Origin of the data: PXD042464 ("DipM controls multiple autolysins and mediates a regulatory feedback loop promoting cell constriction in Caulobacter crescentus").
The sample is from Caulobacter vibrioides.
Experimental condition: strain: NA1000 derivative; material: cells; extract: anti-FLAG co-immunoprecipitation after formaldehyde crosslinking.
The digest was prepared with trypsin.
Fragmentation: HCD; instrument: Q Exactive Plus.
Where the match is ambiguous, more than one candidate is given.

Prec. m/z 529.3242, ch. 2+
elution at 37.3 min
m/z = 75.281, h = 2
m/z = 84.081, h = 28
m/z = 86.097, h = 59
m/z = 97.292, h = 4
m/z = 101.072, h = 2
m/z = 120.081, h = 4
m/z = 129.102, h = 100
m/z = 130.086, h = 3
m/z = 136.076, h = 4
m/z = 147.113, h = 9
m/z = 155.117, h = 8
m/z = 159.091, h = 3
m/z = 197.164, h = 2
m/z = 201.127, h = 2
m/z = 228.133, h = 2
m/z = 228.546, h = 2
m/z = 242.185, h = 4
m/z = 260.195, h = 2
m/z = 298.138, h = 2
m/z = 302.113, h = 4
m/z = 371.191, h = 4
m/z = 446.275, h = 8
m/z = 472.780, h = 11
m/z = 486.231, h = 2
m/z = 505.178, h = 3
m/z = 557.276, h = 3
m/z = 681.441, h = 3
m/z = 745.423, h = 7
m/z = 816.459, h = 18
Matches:
1. IKAAIDWIK [confident, 99%]
Mods: none
Formula: C51H84N12O12
Backbone bonds with an ion: 6 of 8
Protein: Polyribonucleotide nucleotidyltransferase (pnp, B8GWZ0)
Peak annotations: 84.08 [K-NH3 immonium] | 86.10 [L/I immonium] | 129.10 [y1-H2O] | 130.09 [y1-NH3] | 147.11 [y1] | 159.09 [W immonium] | 242.19 [b2] | 260.20 [y2] | 302.11 [int DW] | 371.19 [int AAID] | 446.28 [y3] | 472.78 [y8²⁺] | 486.23 [int AIDW] | 745.42 [y6] | 816.46 [y7]